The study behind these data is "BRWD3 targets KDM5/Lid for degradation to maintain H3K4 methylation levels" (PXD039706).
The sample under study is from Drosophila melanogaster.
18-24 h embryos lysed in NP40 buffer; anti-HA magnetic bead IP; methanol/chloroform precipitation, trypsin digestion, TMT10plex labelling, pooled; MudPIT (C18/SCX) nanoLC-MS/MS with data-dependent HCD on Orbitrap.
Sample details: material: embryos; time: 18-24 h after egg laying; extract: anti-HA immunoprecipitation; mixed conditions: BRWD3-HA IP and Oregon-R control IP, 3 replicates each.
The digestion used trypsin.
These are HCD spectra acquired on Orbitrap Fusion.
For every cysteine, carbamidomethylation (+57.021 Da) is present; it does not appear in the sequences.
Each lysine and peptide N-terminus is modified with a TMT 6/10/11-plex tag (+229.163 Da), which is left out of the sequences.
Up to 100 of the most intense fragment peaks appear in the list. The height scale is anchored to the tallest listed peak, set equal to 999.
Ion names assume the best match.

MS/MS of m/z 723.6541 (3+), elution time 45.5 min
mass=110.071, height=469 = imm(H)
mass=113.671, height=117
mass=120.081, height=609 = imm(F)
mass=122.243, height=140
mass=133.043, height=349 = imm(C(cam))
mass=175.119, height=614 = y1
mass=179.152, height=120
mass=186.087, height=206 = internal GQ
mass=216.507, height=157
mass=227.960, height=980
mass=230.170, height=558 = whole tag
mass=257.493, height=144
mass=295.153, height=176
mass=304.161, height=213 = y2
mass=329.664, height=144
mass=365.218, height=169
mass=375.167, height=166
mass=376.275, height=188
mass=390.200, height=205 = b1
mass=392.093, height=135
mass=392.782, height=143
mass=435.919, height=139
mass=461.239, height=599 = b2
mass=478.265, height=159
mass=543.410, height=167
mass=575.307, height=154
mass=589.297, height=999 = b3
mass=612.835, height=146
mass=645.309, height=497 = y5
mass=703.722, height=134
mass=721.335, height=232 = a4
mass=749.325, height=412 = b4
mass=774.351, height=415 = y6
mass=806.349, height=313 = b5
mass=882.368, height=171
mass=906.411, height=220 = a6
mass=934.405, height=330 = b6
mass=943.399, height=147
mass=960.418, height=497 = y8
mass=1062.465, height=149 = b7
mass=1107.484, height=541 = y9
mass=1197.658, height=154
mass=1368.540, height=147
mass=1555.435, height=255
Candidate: CAQCGQQFGEEGFHER, probability 0.99
PTMs: only the fixed ones | Monoisotopic mass: 2167.9367 Da | Bond coverage: 12 of 15 | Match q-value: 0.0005 | Measured neutral mass: 2167.940 Da | Order taken from the database: G9-E10, G12-H14